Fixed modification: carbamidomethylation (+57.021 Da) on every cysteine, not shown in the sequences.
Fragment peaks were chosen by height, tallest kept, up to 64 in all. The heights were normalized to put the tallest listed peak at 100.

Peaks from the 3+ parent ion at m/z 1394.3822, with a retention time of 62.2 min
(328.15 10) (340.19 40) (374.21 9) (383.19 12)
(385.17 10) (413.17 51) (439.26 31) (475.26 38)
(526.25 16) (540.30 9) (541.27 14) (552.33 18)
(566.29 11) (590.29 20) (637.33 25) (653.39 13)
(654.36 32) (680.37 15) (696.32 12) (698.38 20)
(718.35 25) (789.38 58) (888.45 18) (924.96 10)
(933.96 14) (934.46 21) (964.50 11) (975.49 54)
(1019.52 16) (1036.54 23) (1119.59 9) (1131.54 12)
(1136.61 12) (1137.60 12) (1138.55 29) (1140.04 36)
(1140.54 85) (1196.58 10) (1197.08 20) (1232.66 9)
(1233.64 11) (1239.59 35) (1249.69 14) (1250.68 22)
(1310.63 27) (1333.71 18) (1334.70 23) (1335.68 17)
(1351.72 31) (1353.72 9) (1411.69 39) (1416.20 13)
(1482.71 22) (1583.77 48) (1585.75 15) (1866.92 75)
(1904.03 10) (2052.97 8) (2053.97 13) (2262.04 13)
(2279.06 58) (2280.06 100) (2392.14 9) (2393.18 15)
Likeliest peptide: INLQNAPEGVTLTPEIVLPEGEPSVTATATYSVAQDTQAR
Certainty: 99%
Modified residues: none
Elemental formula: C181H294N48O65
Calculated monoisotopic mass: 4180.1176 Da
Precursor error: +1.7 ppm
Intensity explained: 85%
Backbone bonds with an ion: 22 of 39
Source protein: Uncharacterized protein (MXAN_1372, Q1DCJ4)
Position in protein: 85-124
Protein's organism: Myxococcus xanthus
Neutral mass: 4180.125 Da
Order not fixed by the main ion series: I1-A6, P7-V10, P14-V17, P19-E20, G21-E22, P23-V25, Q38-R40
Labelled peaks: {"y3": 374.21, "y4": 475.26, "y5": 590.29, "y6": 718.35, "y7": 789.38, "y8": 888.45, "y9": 975.49, "y10": 1138.55, "y11": 1239.59, "y12": 1310.63, "y13": 1411.69, "y14": 1482.71, "y15": 1583.77, "y18": 1866.92, "y18^2": 933.96, "y20": 2052.97, "y22": 2279.06, "y22^2": 1140.04, "y23": 2392.14, "y23^2": 1196.58, "b6": 654.36, "b10": 1036.54, "b11": 1137.60, "b12": 1250.68, "b13": 1351.72, "y18-H2O^2": 924.96, "y22-NH3": 2262.04, "y22-NH3^2": 1131.54, "b5-NH3": 566.29, "b6-NH3": 637.33, "b10-NH3": 1019.52, "b11-H2O": 1119.59, "b12-H2O": 1232.66, "b12-NH3": 1233.64, "b13-H2O": 1333.71, "b13-NH3": 1334.70, "internal-TPE": 328.15, "internal-PEI": 340.19, "internal-PEGV": 383.19, "internal-PEGE": 413.17, "internal-PEIV": 439.26, "internal-PEIVL": 552.33, "y18^2 M+1": 934.46, "y22^2 M+1": 1140.54, "y23^2 M+1": 1197.08, "y20 M+1": 2053.97, "y22 M+1": 2280.06}

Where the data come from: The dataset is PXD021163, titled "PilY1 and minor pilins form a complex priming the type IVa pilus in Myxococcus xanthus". Taxonomy: Myxococcus xanthus DK 1622. Enzymatic digestion was performed using trypsin. The instrument in this experiment was Q Exactive.